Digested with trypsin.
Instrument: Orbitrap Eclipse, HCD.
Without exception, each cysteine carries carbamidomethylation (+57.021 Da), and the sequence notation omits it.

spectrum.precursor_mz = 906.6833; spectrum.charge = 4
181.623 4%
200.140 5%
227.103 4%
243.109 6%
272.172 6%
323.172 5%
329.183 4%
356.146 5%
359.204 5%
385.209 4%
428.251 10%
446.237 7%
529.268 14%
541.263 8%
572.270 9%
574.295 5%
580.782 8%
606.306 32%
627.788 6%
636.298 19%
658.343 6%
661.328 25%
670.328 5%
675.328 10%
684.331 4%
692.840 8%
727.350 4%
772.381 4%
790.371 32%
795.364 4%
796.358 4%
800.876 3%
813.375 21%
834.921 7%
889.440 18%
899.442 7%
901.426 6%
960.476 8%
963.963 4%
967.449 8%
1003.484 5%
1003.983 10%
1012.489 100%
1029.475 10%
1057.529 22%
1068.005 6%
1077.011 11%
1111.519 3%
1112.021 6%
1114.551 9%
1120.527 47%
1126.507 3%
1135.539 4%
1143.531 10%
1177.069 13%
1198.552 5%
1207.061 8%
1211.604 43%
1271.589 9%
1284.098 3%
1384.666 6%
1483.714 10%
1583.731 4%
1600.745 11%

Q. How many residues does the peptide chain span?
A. 34 residues.

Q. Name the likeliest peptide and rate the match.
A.
* AKEVTENEQNQLSEPEEGKGSQPGPAVESQSSPR (prob. 99%)

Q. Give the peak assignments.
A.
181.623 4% [unknown]
200.140 5% [b2]
227.103 4% [internal EP]
243.109 6% [internal QN]
272.172 6% [y2]
323.172 5% [internal PGPA]
329.183 4% [b3]
356.146 5% [internal EPE]
359.204 5% [y3]
385.209 4% [unknown]
428.251 10% [b4]
446.237 7% [y4]
529.268 14% [y10(2+)]
541.263 8% [internal PEEGK]
572.270 9% [b10(2+)]
574.295 5% [y5]
580.782 8% [unknown]
606.306 32% [y12(2+)]
627.788 6% [b11-NH3(2+)]
636.298 19% [b11(2+)]
658.343 6% [b6]
661.328 25% [y6]
670.328 5% [y13(2+)]
675.328 10% [y20(3+)]
684.331 4% [b12-NH3(2+)]
692.840 8% [b12(2+)]
727.350 4% [b13-H2O(2+)]
772.381 4% [b7]
790.371 32% [y7]
795.364 4% [unknown]
796.358 4% [unknown]
800.876 3% [b14(2+)]
813.375 21% [unknown]
834.921 7% [y17(2+)]
889.440 18% [y8]
899.442 7% [y18(2+)]
901.426 6% [b8]
960.476 8% [y9]
963.963 4% [y19(2+)]
967.449 8% [unknown]
1003.484 5% [y20-H2O(2+)]
1003.983 10% [y20-NH3(2+)]
1012.489 100% [y20(2+)]
1029.475 10% [unknown]
1057.529 22% [y10]
1068.005 6% [y21-H2O(2+)]
1077.011 11% [y21(2+)]
1111.519 3% [y22-H2O(2+)]
1112.021 6% [y22-NH3(2+)]
1114.551 9% [y11]
1120.527 47% [y22(2+)]
1126.507 3% [b10-NH3]
1135.539 4% [unknown]
1143.531 10% [b10]
1177.069 13% [y23(2+)]
1198.552 5% [b22-NH3(2+)]
1207.061 8% [b22(2+)]
1211.604 43% [y12]
1271.589 9% [b11]
1284.098 3% [b24(2+)]
1384.666 6% [b12]
1483.714 10% [y15]
1583.731 4% [b14-NH3]
1600.745 11% [b14]

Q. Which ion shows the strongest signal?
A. The signal at m/z 1012.489 corresponds to y20(2+), namely the last 20 residues (PEEGKGSQPGPAVESQSSPR), charge 2+.

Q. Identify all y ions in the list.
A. y2, y3, y4, y5, y6, y7, y8, y9, y10, y11, y12, y13, y15, y17, y18, y19, y20, y21, y22 and y23.

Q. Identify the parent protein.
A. Band 4.1-like protein 2 (Epb41l2, A0A061IIW3), residues 27 to 60 (shared; other genes: 1).